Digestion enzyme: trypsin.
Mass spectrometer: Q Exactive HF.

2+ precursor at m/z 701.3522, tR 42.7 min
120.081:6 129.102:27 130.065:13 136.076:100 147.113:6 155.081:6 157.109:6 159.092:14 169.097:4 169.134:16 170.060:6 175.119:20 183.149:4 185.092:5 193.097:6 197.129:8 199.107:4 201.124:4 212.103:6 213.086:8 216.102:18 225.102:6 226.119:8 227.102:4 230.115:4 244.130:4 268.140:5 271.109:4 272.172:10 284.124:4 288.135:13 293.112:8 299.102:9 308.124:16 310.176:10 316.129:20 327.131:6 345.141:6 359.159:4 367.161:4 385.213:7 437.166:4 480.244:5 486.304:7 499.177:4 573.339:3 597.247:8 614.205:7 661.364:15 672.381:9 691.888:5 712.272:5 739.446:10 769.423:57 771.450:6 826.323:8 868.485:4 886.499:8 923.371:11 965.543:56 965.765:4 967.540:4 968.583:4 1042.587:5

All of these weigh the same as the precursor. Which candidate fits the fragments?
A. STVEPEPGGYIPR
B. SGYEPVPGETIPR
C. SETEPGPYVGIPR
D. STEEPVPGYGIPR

B - SGYEPVPGETIPR. Matching b and y ions: 2 for A, 9 for B, 2 for C and 2 for D.

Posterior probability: 99%
Assigned peaks: 175.12 (y1); 272.17 (y2); 486.30 (y4); 769.42 (y7); 385.21 (y7(2+)); 868.49 (y8); 965.54 (y9); 308.12 (b3); 437.17 (b4); 157.11 (y1-H2O); 155.08 (internal PG); 169.13 (internal PV-CO); 197.13 (internal PV); 199.11 (internal EP-CO); 227.10 (internal EP); 284.12 (internal PGE); 293.11 (internal YE); 480.24 (internal PVPGE); 136.08 (imm Y)